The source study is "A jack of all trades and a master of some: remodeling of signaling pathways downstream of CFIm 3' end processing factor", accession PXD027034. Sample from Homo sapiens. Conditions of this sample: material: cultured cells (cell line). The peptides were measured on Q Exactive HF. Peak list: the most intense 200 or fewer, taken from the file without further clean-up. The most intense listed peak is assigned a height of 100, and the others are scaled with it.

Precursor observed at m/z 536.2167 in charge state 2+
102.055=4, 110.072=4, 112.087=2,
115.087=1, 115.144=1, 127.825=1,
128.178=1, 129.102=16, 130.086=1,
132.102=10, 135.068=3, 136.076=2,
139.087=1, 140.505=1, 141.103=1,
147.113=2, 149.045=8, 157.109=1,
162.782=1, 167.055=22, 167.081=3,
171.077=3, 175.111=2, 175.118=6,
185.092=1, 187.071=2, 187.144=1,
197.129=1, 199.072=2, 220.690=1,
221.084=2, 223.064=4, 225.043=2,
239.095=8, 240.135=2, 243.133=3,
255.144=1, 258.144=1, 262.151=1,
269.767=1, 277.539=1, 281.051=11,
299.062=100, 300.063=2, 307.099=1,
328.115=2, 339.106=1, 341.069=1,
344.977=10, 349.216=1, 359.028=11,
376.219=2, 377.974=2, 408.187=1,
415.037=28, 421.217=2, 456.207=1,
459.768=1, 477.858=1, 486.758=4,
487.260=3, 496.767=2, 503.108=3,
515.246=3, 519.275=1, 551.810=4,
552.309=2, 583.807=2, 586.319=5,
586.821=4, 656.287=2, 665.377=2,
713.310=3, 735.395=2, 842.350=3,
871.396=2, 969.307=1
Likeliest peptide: no peptide assigned